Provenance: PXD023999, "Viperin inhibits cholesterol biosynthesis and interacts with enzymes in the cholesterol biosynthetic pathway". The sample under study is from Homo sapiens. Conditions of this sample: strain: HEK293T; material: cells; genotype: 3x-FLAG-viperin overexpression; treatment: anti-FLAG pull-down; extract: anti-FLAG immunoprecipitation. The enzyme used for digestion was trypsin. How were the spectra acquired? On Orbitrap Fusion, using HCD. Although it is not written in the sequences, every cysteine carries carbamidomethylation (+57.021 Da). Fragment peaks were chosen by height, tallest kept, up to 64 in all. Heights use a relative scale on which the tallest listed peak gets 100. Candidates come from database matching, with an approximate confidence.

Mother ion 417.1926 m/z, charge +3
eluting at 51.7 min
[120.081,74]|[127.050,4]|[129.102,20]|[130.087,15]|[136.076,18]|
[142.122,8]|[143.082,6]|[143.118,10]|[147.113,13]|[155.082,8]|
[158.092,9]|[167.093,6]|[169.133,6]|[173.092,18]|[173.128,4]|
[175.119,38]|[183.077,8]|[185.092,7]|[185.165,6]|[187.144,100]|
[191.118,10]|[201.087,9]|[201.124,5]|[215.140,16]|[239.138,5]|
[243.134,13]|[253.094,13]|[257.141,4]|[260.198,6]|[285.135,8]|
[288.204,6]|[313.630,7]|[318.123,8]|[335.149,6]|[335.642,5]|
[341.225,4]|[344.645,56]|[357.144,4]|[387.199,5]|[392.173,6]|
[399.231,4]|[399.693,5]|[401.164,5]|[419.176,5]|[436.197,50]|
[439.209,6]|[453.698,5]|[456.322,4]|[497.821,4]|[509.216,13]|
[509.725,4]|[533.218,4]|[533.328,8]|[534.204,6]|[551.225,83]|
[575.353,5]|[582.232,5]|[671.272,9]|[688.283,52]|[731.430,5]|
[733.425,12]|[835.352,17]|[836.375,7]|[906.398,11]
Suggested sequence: TLEAFHDTCR, probability 0.99
PTMs: only the fixed ones; Elemental formula: C52H80N16O18S; Precursor mass error: +0.2 ppm; Intensity explained: 69%; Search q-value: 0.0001; Source protein: Mediator of RNA polymerase II transcription subunit 27 (MED27, Q6P2C8); Location: 301-310; Neutral mass: 1248.556 Da; Stretches of unproven order: T1-L2
Peak annotations:
120.081 imm. F
158.092 y1-NH3
173.092 internal-EA-CO
175.119 y1
183.077 internal-EA-H2O
187.144 a2
201.087 internal-EA
215.140 b2
243.134 internal-LE
253.094 internal-HD
257.141 internal-FH-CO
285.135 internal-FH
318.123 y2-NH3
335.149 y2
335.642 y5-H2O^2
344.645 y5^2
419.176 y3-NH3
436.197 y3
453.698 y7^2
509.216 y8-H2O^2
533.218 y4-H2O
551.225 y4
688.283 y5
835.352 y6
906.398 y7